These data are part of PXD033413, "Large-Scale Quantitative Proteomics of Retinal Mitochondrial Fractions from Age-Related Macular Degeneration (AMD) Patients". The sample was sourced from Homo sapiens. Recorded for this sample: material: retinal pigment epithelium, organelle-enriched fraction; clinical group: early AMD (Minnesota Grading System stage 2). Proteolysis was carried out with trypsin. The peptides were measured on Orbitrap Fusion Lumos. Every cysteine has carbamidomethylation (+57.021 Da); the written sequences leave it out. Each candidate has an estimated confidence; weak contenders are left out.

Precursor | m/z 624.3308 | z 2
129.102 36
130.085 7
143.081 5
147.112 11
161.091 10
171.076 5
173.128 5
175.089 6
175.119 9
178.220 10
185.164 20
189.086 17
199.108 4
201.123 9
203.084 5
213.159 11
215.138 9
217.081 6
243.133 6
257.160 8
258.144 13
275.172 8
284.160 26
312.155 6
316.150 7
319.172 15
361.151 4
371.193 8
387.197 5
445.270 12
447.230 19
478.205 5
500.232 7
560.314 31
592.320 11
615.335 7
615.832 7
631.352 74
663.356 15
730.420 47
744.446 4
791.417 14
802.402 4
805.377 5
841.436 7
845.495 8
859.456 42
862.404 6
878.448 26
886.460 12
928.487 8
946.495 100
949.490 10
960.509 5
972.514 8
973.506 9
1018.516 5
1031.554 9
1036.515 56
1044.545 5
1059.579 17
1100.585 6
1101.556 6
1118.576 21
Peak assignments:
ion	m/z
y9	946.495
y6	631.352
y7	730.420
y8	859.456
y5	560.314
b3-H2O	284.160
y4	447.230
b2	189.086
y10	1059.579
y3	319.172
a2	161.091
internal-IS	201.123
internal-TI	215.138
y1	175.119
b4-H2O	371.193
y9-H2O	928.487
b5-H2O	500.232
internal-SEV	316.150
internal-SE	217.081
internal-IS-CO	173.128
b2-H2O	171.076
Best hit: STISEVALQSGR
Assignment confidence: confident
Also possible: none close
Mods: none; Calculated mass: 1246.6517 Da; Mass error: -3.7 ppm; Taxon: Homo sapiens; Peptide ends: one end was not made by the enzyme; Order not fixed by the main ion series: S1-T2, S10-G11